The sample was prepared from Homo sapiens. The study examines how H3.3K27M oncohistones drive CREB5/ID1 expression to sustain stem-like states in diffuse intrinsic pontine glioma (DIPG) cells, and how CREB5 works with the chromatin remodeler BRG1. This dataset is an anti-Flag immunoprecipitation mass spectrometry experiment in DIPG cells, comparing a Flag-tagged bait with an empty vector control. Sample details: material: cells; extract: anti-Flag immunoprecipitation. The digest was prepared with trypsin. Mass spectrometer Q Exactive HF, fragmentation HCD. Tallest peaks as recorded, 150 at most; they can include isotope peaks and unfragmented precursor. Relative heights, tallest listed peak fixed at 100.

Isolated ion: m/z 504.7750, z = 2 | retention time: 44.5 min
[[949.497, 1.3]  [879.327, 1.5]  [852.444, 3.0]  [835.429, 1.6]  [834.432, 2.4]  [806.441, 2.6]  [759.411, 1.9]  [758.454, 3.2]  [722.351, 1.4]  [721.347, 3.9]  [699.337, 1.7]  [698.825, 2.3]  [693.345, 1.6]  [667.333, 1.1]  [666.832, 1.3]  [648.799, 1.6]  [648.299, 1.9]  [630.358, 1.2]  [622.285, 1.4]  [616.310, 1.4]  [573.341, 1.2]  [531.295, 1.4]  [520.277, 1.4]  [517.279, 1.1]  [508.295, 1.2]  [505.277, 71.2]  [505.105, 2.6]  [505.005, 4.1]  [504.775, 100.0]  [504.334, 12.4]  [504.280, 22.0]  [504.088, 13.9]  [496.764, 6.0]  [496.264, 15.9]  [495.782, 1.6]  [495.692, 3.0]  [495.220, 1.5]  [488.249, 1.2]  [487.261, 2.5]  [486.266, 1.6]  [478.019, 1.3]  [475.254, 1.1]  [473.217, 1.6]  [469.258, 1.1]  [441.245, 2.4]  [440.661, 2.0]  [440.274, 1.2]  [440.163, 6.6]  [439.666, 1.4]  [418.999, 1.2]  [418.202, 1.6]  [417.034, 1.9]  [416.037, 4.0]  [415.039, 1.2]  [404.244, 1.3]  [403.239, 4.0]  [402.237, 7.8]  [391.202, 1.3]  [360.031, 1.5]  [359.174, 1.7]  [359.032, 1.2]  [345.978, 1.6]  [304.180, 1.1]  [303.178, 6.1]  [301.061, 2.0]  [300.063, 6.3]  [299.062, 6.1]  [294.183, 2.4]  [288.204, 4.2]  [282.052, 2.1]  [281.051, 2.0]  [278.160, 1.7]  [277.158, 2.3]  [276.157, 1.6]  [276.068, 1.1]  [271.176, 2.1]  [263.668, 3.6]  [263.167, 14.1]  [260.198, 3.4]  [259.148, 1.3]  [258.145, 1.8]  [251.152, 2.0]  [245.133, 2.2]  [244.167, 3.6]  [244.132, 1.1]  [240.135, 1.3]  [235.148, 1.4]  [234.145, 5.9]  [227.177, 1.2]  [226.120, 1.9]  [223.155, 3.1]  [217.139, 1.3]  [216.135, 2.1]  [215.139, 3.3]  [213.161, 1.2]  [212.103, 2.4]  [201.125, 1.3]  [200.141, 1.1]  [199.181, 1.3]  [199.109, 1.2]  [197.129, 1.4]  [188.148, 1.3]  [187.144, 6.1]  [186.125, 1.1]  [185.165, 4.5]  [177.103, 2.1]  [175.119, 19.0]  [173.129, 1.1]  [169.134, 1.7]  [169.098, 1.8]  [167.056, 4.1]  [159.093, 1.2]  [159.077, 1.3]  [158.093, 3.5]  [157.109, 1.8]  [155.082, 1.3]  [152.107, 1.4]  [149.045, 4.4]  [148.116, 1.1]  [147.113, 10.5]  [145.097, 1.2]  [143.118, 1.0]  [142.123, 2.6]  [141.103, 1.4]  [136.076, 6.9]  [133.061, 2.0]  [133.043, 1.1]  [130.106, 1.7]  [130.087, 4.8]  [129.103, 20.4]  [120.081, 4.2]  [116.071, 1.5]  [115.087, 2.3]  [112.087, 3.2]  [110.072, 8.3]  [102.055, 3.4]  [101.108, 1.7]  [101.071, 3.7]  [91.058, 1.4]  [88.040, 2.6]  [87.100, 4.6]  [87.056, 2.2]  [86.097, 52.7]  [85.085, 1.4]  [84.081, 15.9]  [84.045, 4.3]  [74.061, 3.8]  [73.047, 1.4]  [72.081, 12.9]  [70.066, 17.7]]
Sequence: RAC[Propionamide]YGVLR
Confidence in the match: 0.55
Annotated peaks: precursor^2+ 504.775, precursor^2+ isotope 505.277, imm L/I 86.097, y1 175.119, precursor-17^2+ 496.264, imm V 72.081, imm Y 136.076, precursor-17^2+ isotope 496.764, imm L/I isotope 87.100, y2 288.204, b6 721.347, y1-17 158.093, imm R-17 112.087, y7 852.444, a7 806.441, b7 834.432, y2-17 271.176, y1-18 157.109, b7 isotope 835.429, b6 isotope 722.351, b5 622.285, y6^2+ 391.202